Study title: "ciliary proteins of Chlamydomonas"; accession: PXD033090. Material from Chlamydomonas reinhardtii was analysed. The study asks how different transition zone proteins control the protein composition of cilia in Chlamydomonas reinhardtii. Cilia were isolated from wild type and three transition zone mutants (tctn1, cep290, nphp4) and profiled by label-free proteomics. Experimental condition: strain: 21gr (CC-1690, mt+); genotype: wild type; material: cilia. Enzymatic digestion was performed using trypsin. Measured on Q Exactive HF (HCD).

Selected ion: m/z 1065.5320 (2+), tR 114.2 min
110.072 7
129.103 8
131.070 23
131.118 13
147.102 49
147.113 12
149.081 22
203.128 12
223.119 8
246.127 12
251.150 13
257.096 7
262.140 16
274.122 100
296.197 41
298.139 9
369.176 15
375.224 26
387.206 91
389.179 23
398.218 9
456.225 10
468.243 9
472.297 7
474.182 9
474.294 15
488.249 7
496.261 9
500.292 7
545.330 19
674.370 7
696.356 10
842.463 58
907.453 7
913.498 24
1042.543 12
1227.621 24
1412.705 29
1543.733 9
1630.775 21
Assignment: LC(+57.02)LISMGQGQEAPAEAVLDK
Conf.: secure, 99%
Alternative assignments: none found
PTMs: carbamidomethylation on C2
Mass error: -0.1 ppm
Explained intensity: 66%
Backbone bonds with an ion: 15 of 19
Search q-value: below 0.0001
Annotation: 274.122: b2 | 387.206: b3 | 842.463: y8 | 1412.705: y14 | 375.224: y3 | 1227.621: y12 | 913.498: y9 | 1630.775: y16 | 545.330: y5 | 262.140: y2 | 369.176: int(EAPA) | 474.294: y4 | 1042.543: y10 | 246.127: a2 | 147.113: y1 | 1543.733: y15 | 468.243: int(PAEAV) | 298.139: int(EAP) | 129.103: y1-18 | 500.292: b4 | 472.297: a4 | 674.370: y6